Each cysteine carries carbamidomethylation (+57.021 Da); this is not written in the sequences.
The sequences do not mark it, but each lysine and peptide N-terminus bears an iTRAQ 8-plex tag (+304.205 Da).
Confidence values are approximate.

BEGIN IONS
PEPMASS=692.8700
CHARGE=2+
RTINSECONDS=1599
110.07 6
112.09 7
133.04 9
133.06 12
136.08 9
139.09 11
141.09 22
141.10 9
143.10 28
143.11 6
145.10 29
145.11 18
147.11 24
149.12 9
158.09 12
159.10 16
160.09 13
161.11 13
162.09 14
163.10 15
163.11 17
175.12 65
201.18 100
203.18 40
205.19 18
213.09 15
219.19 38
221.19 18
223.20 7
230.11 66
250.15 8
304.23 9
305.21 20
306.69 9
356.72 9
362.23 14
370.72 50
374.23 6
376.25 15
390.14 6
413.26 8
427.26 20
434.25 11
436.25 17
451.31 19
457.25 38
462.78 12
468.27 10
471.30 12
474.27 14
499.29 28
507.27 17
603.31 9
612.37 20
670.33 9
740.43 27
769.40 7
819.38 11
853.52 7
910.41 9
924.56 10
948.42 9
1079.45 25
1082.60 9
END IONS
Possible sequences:
#1 GHLQIAACPN, probability 99%
Chemical formula: C52[13C]7H97N18[15N]O17S; Theoretical neutral mass: 1383.7236 Da; Protein: Superoxide dismutase [Mn], mitochondrial (SOD2, P04179); Protein's organism: Homo sapiens; Neutral mass: 1383.725 Da; Peptide ends: one end was not made by the enzyme
Fragment annotation: 110.07 is imm H; 133.04 is imm C(cam); 133.06 is y1; 213.09 is y2-NH3; 230.11 is y2; 305.21 is tag ion; 362.23 is b1; 390.14 is y3; 427.26 is b5^2; 462.78 is b6^2; 471.30 is a2; 499.29 is b2; 612.37 is b3; 740.43 is b4; 853.52 is b5; 924.56 is b6

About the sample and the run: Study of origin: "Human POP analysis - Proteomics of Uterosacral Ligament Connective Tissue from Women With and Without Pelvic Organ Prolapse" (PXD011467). The specimen is from Homo sapiens. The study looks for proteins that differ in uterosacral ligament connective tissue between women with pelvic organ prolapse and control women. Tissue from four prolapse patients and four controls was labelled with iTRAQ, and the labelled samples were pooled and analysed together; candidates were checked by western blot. Experimental condition: material: uterosacral ligament connective tissue. Digestion enzyme: trypsin. These spectra were measured on Q Exactive.